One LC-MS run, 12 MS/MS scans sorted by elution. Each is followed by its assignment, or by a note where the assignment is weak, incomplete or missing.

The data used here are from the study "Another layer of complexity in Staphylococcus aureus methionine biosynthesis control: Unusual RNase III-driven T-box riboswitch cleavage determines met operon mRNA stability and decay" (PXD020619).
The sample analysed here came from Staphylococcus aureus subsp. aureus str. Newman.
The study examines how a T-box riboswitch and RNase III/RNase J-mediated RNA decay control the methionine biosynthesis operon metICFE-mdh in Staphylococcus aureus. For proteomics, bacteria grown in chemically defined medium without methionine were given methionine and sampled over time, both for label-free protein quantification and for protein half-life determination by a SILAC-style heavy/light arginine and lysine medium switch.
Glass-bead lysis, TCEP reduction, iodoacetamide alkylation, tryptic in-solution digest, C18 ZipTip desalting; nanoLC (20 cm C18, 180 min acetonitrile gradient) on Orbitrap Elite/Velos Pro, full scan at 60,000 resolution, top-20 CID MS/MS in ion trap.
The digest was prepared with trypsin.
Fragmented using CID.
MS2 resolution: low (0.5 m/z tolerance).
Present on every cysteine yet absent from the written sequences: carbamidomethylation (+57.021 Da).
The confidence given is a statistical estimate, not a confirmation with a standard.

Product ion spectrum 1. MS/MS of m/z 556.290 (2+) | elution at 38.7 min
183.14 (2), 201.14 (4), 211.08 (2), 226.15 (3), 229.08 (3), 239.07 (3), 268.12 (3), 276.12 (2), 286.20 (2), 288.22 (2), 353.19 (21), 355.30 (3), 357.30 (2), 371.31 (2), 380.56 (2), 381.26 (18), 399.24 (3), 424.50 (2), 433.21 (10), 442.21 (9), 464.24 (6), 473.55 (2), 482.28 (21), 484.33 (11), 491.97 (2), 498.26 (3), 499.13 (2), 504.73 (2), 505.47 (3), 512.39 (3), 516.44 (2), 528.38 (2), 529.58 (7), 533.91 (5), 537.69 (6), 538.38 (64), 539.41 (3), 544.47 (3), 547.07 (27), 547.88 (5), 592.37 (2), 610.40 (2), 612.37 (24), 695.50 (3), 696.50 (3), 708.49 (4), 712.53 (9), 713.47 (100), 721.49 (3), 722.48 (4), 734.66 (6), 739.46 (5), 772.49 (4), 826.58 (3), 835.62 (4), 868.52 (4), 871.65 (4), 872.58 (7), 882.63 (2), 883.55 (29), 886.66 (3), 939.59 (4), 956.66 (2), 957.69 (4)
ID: EVGLTQEEAK[Label:13C(6)15N(2)]
Conf.: almost certain
PTMs: a heavy SILAC label on K10
Elemental formula: C40[13C]6H78N10[15N]2O19
Intensity explained: 59%
Measured neutral mass: 1110.565 Da
Matched peaks:
- a2, 201.14
- b2-H2O, 211.08
- y2, 226.15
- b2, 229.08
- b3-H2O, 268.12
- b3, 286.20
- y3, 355.30
- a4, 371.31
- b4-H2O, 381.26
- b4, 399.24
- y8-H2O++, 433.21
- y8++, 442.21
- b5-H2O, 482.28
- y4, 484.33
- precursor-H2O++, 547.07
- b6-H2O, 610.40
- y5, 612.37
- y6-H2O, 695.50
- y6, 713.47
- b7-H2O, 739.46
- y7, 826.58
- b8-H2O, 868.52
- y8, 883.55
- b8, 886.66
- b9-H2O, 939.59
- b9, 957.69

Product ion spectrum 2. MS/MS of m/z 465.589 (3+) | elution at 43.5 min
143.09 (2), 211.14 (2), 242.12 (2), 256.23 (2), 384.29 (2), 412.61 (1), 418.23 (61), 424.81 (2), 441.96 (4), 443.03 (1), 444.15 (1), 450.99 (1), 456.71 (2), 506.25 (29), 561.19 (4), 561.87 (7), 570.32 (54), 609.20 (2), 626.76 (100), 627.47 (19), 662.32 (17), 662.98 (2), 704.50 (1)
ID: AAIQYAIDNNR[Label:13C(6)15N(4)]K[Label:13C(6)15N(2)]
Conf.: highly likely
PTMs: a heavy SILAC label on R11 and a heavy SILAC label on K12
Elemental formula: C47[13C]12H97N13[15N]6O19
Intensity explained: 85%
Measured neutral mass: 1393.745 Da
Matched peaks:
- b3, 256.23
- y10+++ or y3-NH3, 418.23
- y11+++, 441.96
- y8++, 506.25
- y9-H2O++, 561.19
- y9++, 570.32
- y10++, 626.76
- y11++, 662.32

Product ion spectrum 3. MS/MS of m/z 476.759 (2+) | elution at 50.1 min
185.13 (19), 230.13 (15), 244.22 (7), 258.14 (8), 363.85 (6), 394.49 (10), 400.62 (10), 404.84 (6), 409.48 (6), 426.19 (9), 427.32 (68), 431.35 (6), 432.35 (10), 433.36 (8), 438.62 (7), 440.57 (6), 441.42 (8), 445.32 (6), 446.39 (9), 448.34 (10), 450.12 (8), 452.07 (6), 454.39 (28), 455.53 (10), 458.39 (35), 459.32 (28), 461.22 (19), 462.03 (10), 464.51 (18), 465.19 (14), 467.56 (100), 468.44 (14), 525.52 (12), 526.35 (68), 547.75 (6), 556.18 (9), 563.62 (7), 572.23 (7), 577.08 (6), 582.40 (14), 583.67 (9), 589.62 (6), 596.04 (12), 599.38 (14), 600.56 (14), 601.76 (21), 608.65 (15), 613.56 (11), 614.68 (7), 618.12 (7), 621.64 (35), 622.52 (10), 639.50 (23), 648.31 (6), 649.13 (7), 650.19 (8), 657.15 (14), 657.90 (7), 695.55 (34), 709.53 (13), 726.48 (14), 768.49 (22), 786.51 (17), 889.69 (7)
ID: R[Label:13C(6)15N(4)]FPDIER[Label:13C(6)15N(4)]
Conf.: highly likely
PTMs: a heavy SILAC label on R1 and a heavy SILAC label on R7
Elemental formula: C29[13C]12H65N5[15N]8O12
Intensity explained: 32%
Measured neutral mass: 951.503 Da
Matched peaks:
- y1, 185.13
- y3, 427.32
- precursor-H2O++, 467.56
- b4, 526.35
- y5 or b5, 639.50
- b6, 768.49
- y6, 786.51

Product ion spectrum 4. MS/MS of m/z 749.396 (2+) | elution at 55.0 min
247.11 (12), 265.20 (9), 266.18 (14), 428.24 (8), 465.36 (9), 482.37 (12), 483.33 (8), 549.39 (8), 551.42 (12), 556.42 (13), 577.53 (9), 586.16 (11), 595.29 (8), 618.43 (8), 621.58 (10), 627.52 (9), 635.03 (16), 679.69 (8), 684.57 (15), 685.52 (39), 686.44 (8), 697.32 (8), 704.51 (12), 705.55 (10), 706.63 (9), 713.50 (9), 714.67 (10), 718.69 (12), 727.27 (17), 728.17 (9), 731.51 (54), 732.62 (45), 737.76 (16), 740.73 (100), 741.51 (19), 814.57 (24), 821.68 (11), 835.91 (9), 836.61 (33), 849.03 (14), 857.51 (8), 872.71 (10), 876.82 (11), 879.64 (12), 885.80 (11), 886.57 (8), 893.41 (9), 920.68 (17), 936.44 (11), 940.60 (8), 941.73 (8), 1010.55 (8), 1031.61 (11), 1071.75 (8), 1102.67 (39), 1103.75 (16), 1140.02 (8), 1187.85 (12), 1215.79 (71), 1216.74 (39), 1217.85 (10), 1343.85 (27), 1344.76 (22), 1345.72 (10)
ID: R[Label:13C(6)15N(4)]LYIEEGCAIQK[Label:13C(6)15N(2)]
Conf.: almost certain
PTMs: a heavy SILAC label on R1 and a heavy SILAC label on K12
Elemental formula: C52[13C]12H106N12[15N]6O20S
Intensity explained: 42%
Measured neutral mass: 1496.777 Da
Matched peaks:
- y2-H2O, 265.20
- b4, 556.42
- y5, 627.52
- y6, 684.57
- b5, 685.52
- b5 isotope, 686.44
- precursor-H2O++, 740.73
- b6, 814.57
- b8, 1031.61
- b9, 1102.67
- b9 isotope, 1103.75
- b10, 1215.79
- b10 isotope, 1216.74
- b11, 1343.85
- b11 isotope, 1344.76

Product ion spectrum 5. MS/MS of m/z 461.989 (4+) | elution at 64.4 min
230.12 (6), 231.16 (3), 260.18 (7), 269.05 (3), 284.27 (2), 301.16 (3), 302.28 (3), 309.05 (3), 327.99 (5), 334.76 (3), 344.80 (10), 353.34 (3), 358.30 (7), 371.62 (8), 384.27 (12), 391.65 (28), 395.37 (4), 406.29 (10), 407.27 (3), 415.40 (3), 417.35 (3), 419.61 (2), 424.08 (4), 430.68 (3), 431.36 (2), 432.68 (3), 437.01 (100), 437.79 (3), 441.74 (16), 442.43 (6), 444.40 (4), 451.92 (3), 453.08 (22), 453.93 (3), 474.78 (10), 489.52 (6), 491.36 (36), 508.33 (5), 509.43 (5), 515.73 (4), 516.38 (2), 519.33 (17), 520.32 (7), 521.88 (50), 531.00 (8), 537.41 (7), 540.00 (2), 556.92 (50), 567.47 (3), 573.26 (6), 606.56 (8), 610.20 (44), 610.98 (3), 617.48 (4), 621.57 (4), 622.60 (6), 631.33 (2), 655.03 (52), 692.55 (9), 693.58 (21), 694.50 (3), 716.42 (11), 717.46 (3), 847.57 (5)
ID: QGTHLPVMVDVTHSTGR[Label:13C(6)15N(4)]
Conf.: almost certain
PTMs: a heavy SILAC label on R17
Elemental formula: C71[13C]6H127N21[15N]4O25S
Intensity explained: 50%
Measured neutral mass: 1843.927 Da
Matched peaks:
- y7++, 384.27
- b4-H2O, 406.29
- b4-H2O isotope, 407.27
- y12+++, 437.01
- y8++, 441.74
- y13+++, 474.78
- y9++, 491.36
- b5-H2O, 519.33
- b5-H2O isotope, 520.32
- b10-H2O++, 531.00
- b5, 537.41
- y10++, 556.92
- y11++, 606.56
- y12++, 655.03
- b7-NH3, 716.42
- b7-NH3 isotope, 717.46

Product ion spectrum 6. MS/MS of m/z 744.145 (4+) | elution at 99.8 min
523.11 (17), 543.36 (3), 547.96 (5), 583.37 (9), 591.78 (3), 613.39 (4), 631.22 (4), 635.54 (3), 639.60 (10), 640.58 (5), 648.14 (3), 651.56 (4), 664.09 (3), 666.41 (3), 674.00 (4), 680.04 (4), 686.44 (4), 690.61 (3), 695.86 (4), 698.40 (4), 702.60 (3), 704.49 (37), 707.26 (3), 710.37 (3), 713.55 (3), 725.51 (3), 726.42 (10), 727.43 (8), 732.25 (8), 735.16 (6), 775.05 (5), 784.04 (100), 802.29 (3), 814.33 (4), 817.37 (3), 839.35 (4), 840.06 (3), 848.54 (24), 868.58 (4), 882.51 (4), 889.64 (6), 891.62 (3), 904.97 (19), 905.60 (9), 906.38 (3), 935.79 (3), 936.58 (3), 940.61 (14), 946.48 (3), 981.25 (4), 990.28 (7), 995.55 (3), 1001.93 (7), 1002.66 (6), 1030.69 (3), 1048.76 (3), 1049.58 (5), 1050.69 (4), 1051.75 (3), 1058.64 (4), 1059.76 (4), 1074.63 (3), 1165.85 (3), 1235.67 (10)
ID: K[Label:13C(6)15N(2)]EYPNIEIVAIEPEASPVLSGGEPGPHK[Label:13C(6)15N(2)]
Conf.: almost certain
PTMs: a heavy SILAC label on K1 and a heavy SILAC label on K28
Elemental formula: C121[13C]12H209N29[15N]4O43
Intensity explained: 51%
Measured neutral mass: 2972.551 Da
Matched peaks:
- y16+++, 523.11
- b10++, 583.37
- b12++, 704.49
- y15-H2O++, 726.42
- y16++, 784.04
- y17++, 848.54
- b7, 882.51
- y18++, 904.97
- y19++ or b27+++, 940.61
- b8, 995.55

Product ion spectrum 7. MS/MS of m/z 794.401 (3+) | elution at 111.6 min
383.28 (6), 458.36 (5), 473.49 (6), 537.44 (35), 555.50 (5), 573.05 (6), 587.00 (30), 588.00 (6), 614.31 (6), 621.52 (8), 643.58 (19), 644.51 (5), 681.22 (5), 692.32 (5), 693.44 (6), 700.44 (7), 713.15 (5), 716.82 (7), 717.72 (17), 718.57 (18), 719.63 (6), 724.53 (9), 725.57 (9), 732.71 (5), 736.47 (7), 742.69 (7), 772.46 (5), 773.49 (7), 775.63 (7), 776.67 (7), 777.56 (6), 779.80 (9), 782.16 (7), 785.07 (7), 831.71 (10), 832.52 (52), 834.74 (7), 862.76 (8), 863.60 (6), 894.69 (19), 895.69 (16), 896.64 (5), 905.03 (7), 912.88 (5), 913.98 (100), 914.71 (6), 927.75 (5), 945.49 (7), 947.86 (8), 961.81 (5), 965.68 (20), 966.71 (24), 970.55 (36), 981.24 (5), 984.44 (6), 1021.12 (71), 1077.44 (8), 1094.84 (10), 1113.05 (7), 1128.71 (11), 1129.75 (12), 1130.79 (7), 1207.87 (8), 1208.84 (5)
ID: GVAITLYSPDEEHNISLIEDR[Label:13C(6)15N(4)]
Conf.: highly likely
PTMs: a heavy SILAC label on R21
Elemental formula: C97[13C]6H163N23[15N]4O37
Intensity explained: 45%
Measured neutral mass: 2380.181 Da
Matched peaks:
- b6-H2O, 537.44
- b7-H2O, 700.44
- b7, 718.57
- b7 isotope, 719.63
- y6-H2O, 724.53
- y13-H2O++, 779.80
- y14++, 832.52
- y15++, 913.98
- y16++, 970.55
- y17++, 1021.12
- y18++, 1077.44
- y19++, 1113.05

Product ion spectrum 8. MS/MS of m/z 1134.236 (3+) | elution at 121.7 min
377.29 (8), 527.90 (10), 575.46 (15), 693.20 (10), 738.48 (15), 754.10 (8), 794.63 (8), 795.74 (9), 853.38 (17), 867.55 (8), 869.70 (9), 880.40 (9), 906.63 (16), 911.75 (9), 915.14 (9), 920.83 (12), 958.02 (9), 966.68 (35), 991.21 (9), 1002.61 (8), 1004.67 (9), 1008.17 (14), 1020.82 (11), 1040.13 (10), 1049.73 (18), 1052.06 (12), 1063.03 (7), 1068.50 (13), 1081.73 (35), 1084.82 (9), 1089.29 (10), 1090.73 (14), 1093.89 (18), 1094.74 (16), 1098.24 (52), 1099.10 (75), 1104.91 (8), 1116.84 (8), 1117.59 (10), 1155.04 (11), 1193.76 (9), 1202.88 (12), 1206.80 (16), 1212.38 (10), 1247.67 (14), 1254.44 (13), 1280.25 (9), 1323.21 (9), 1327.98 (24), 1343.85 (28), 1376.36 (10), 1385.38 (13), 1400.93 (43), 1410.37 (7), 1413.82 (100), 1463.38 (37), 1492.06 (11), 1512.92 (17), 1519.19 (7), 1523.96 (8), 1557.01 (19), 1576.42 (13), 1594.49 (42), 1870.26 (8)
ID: NVYVVGDCADLPHAPSAQLAEVQGDQIADVLK[Label:13C(6)15N(2)]
Conf.: almost certain
PTMs: a heavy SILAC label on K32
Elemental formula: C141[13C]6H234N38[15N]2O50S
Intensity explained: 47%
Measured neutral mass: 3399.686 Da
Matched peaks:
- b3, 377.29
- b5, 575.46
- y14++, 754.10
- y7, 794.63
- y9, 966.68
- b19++, 1004.67
- b20++, 1040.13
- y20++, 1049.73
- y21-H2O++, 1089.29
- y10, 1094.74
- y21++, 1098.24
- b21++, 1104.91
- y22++, 1155.04
- y11, 1193.76
- b11, 1206.80
- y23++, 1212.38
- y24++, 1247.67
- y25++, 1327.98
- y26-H2O++, 1376.36
- y26++, 1385.38
- y27++, 1413.82
- y28++, 1463.38
- y29++, 1512.92
- y30++, 1594.49

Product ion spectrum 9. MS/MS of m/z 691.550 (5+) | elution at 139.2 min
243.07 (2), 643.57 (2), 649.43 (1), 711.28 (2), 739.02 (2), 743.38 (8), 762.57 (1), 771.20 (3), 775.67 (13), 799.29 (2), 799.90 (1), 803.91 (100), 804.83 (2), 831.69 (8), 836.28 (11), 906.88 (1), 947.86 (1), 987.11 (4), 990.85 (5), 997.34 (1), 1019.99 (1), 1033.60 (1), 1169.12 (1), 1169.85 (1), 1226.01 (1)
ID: LELEEANDK[Label:13C(6)15N(2)]LANINDK[Label:13C(6)15N(2)]LDDMYDLIEHEVK[Label:13C(6)15N(2)]
Conf.: highly likely
PTMs: a heavy SILAC label on K9, a heavy SILAC label on K16 and a heavy SILAC label on K29
Elemental formula: C130[13C]18H237N31[15N]6O54S
Intensity explained: 3%
Measured neutral mass: 3452.714 Da
Matched peaks:
- b2, 243.07
- y5, 649.43
- b7, 799.29

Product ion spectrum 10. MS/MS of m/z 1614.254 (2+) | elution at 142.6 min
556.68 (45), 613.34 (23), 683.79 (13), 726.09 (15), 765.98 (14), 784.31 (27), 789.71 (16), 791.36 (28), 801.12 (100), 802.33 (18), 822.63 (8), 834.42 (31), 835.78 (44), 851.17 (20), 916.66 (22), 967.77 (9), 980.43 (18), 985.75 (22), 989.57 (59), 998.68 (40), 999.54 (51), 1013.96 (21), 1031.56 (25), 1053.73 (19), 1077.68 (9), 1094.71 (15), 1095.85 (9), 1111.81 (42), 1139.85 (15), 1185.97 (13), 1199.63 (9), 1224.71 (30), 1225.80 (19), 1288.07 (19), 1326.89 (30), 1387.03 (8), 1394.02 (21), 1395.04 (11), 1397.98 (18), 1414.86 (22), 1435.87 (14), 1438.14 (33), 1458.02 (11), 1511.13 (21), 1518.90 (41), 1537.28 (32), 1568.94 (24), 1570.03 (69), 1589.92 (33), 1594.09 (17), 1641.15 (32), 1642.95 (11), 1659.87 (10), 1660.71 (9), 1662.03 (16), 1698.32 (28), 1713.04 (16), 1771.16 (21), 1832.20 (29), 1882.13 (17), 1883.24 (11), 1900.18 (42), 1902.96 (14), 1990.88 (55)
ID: AAMNADTDGLAGLQQMAGDATLLYYTTDEAK[Label:13C(6)15N(2)]
Conf.: more likely than not
Measured neutral mass: 3226.493 Da
Matched peaks:
- y7, 835.78
- y8, 998.68
- b11, 1031.56
- y9-NH3, 1094.71
- y9-NH3 isotope, 1095.85
- y9, 1111.81
- y10, 1224.71
- y10 isotope, 1225.80
- b15, 1458.02
- y14, 1568.94
- b17-NH3, 1642.95
- b17, 1659.87
- b17 isotope, 1660.71
- y16, 1771.16
- b19, 1832.20
- y17-NH3, 1882.13
- y17-NH3 isotope, 1883.24
- b20, 1902.96

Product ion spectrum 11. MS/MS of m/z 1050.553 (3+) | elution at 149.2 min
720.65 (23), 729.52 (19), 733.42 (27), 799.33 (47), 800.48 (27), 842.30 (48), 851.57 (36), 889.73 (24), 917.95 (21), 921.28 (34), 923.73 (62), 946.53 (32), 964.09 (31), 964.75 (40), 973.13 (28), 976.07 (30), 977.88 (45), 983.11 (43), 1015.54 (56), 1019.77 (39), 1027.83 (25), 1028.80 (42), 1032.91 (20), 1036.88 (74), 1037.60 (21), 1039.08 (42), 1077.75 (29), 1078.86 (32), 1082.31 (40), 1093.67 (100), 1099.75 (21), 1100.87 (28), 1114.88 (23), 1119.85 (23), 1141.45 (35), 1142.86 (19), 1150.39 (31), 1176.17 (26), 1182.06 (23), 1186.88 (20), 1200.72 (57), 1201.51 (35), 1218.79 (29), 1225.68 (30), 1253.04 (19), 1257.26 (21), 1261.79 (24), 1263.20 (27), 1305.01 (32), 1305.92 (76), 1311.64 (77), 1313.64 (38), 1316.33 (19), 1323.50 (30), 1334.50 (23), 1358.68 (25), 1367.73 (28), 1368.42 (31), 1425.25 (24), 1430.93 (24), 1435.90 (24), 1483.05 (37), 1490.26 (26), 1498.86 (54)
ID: ANPQILTLLLQVMDDGNLTDGQGNVINFK[Label:13C(6)15N(2)]
Conf.: highly likely
PTMs: a heavy SILAC label on K29
Elemental formula: C131[13C]6H225N35[15N]2O45S
Intensity explained: 36%
Measured neutral mass: 3148.637 Da
Matched peaks:
- y7, 799.33
- b8, 851.57
- y17++, 923.73
- b9, 964.75
- y18++, 973.13
- y19++, 1036.88
- b10, 1077.75
- y20++, 1093.67
- y10, 1099.75
- y21++, 1150.39
- b22++, 1176.17
- y11, 1200.72
- y23++, 1257.26
- b24++, 1261.79
- b25++, 1311.64
- y12 or y24++, 1313.64
- b26++, 1367.73
- b13, 1435.90
- y27++, 1483.05

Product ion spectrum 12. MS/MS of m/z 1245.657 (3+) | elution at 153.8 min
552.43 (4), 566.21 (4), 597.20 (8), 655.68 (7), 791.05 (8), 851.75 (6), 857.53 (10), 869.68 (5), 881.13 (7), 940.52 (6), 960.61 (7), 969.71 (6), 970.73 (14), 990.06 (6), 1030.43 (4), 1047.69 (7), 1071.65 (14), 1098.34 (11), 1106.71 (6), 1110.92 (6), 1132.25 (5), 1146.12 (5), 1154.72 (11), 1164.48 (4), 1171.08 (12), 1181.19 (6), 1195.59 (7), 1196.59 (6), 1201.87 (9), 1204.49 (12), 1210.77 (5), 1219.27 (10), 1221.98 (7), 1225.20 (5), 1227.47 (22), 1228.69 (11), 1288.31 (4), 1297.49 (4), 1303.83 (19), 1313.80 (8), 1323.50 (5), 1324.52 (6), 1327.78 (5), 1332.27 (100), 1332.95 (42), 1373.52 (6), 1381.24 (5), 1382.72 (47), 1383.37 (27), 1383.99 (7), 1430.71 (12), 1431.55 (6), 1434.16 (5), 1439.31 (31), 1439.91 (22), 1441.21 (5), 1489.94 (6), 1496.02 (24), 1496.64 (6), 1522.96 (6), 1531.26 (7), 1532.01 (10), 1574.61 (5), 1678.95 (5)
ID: AMLEDLAILTGAQVITDDLGLDLKDASIDM[Oxidation]LGTASK via the M+1 peak
Conf.: highly likely
PTMs: oxidation on M30
Elemental formula: C160H273N39O58S2
Intensity explained: 46%
Measured neutral mass: 3733.949 Da (M+1 peak)
Matched peaks:
- y15++, 791.05
- b8, 857.53
- b9, 970.73
- y19++, 990.06
- y20++, 1047.69
- b10, 1071.65
- y21++, 1098.34
- y22++, 1154.72
- y23++, 1204.49
- y25++, 1303.83
- b13, 1327.78
- y26++, 1332.27
- y27++, 1382.72
- y28-H2O++ or y28-NH3++, 1430.71
- y28++, 1439.31
- y29++, 1496.02